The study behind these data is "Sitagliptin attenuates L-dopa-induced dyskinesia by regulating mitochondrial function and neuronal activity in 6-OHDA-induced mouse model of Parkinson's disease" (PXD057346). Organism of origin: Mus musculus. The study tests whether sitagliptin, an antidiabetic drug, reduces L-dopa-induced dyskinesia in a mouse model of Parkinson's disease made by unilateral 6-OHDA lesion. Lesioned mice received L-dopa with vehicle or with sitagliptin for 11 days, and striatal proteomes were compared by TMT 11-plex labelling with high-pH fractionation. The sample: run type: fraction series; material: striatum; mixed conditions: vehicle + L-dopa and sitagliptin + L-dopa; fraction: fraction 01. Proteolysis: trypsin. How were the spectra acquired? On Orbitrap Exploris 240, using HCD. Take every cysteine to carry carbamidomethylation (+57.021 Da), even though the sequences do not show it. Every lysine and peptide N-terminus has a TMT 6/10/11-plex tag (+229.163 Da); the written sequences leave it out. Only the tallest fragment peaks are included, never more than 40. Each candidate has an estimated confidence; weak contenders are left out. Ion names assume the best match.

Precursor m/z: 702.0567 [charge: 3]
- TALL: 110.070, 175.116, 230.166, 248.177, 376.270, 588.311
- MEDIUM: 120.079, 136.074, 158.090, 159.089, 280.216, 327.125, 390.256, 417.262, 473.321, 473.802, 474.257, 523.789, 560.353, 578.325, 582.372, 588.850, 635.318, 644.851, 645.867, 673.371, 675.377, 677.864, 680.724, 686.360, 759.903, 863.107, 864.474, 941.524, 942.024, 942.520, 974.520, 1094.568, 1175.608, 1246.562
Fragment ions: y1 = 175.12 | y9 = 1094.57 | b7++ = 677.86 | y1-NH3 = 158.09 | Imm-Y = 136.07
Proposed peptides:
#1 KM(+15.99)YLTENYITVVR: 0.90
Chemical formula: C90[13C]8H160N20[15N]2O26S | Monoisotopic mass: 2103.1804 Da | Matched intensity: 12% | Backbone bonds with an ion: 3 of 12 | Source protein: SLIT and NTRK-like protein 5 (Slitrk5, Q810B7) | Organism: Mus musculus | Measured neutral mass: 2103.148 Da